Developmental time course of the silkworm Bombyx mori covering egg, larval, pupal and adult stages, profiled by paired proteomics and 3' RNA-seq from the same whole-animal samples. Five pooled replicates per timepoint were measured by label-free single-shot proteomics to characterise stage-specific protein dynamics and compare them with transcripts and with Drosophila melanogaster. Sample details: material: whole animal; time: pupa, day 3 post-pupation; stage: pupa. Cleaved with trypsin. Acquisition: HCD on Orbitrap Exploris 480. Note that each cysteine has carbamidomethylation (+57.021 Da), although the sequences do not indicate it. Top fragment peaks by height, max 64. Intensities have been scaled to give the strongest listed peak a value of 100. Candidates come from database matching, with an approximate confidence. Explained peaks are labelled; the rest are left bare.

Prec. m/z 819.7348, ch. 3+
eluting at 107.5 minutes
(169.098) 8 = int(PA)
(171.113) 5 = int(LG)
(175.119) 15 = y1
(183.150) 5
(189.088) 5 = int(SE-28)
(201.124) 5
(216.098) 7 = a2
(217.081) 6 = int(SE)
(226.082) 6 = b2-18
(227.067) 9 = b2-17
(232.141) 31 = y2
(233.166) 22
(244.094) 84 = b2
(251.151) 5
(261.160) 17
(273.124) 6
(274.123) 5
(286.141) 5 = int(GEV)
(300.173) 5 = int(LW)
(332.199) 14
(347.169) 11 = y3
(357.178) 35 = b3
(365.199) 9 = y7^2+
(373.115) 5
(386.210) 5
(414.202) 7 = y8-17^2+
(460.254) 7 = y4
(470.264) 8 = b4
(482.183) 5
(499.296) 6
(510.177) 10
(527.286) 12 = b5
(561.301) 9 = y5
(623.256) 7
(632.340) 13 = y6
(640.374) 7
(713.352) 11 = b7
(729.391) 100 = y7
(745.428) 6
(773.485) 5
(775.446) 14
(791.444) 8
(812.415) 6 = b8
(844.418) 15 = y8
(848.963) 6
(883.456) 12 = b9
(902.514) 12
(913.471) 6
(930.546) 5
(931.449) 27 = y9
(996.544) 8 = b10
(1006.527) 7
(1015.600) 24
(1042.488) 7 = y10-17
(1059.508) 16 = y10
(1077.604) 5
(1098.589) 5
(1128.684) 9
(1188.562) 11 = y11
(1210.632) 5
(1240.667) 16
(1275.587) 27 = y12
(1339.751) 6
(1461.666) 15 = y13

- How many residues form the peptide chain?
  The peptide has 23 residues.

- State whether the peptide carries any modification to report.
  The answer is no.

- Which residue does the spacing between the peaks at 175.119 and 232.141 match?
  Gap 57.022: glycine (G), residue mass 57.021.

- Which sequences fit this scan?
  DQILGGEVALWSEQSDPATLDGR, secure

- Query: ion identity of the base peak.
  m/z: 729.391 | Ion: y7 | Description: the last 7 residues (PATLDGR), charge 1+